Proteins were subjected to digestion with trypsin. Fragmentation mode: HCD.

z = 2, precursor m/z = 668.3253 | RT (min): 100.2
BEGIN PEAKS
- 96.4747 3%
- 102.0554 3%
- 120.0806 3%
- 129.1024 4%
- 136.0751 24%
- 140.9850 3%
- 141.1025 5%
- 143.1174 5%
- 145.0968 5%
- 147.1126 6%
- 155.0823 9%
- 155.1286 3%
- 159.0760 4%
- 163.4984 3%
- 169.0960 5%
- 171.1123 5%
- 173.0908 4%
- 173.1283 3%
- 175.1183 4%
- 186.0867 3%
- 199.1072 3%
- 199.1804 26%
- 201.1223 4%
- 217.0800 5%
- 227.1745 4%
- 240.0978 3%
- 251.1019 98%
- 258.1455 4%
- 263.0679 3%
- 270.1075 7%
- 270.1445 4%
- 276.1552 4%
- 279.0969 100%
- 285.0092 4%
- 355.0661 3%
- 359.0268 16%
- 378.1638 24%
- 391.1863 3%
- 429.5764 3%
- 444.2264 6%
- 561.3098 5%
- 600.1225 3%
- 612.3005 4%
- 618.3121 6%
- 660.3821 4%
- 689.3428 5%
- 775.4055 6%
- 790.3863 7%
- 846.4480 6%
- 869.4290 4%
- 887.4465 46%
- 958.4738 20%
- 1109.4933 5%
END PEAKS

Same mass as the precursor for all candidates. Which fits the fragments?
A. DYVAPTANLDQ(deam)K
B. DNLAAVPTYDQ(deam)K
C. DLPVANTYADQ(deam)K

(A)

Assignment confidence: 0.99
Peak labels: y1 (147.11) | y2 (276.16) | y3 (391.19) | y5 (618.31) | y6 (689.34) | y7 (790.39) | y8 (887.45) | y8++ (444.23) | y9 (958.47) | b2 (279.10) | b3 (378.16) | y1-H2O (129.10) | y2-H2O (258.15) | y8-H2O (869.43) | a2 (251.10) | AP-CO internal (141.10) | VA-CO internal (143.12) | TA-CO internal (145.10) | TA-H2O internal (155.08) | AP internal (169.10) | VA internal (171.11) | TA internal (173.09) | AN internal (186.09) | PT internal (199.11) | APT internal (270.14) | PTANLD internal (612.30) | immonium Y (136.08)